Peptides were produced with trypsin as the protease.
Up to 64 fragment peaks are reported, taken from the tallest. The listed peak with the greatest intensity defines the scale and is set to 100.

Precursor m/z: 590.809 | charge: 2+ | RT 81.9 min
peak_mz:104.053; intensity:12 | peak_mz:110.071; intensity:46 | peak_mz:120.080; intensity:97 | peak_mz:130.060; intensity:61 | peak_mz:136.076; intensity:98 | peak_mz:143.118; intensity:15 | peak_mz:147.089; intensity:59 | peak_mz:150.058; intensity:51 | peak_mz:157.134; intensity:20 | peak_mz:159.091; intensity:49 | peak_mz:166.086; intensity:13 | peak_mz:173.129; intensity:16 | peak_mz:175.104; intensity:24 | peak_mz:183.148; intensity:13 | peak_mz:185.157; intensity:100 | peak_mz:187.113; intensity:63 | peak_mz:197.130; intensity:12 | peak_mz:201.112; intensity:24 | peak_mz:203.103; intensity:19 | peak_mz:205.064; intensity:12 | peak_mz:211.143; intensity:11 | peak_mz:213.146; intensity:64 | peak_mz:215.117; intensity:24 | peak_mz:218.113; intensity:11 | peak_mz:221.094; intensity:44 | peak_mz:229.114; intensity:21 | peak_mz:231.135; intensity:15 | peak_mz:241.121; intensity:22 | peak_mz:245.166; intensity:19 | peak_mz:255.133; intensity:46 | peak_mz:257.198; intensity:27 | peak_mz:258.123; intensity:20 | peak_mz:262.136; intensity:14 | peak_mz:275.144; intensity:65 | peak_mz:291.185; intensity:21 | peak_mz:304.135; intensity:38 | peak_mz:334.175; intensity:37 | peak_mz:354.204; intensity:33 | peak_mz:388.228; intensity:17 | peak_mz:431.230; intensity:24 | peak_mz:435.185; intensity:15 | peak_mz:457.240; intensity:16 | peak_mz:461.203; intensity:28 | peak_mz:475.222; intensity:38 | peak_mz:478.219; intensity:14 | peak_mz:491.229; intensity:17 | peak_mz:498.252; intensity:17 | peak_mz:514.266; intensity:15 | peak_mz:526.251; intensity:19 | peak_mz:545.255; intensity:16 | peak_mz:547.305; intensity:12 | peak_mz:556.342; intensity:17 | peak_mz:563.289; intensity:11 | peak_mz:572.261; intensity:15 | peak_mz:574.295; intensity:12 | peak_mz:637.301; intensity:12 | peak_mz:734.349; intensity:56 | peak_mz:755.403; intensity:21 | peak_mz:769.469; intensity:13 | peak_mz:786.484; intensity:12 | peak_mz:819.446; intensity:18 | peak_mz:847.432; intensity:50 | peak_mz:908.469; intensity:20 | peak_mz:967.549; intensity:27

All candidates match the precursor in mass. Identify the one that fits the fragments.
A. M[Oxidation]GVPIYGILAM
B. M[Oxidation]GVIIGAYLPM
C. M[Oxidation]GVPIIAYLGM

A
Per candidate, the matched b and y ions number 8 for A, 3 for B and 4 for C.

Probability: 99%
Peak assignments: 136.076 = imm. Y | 734.349 = b7 | 150.058 = y1 | 847.432 = b8 | 221.094 = y2 | 304.135 = b3 | 334.175 = y3 | 967.549 = b10-CH4SO | 514.266 = b5 | 205.064 = b2 | 104.053 = imm. M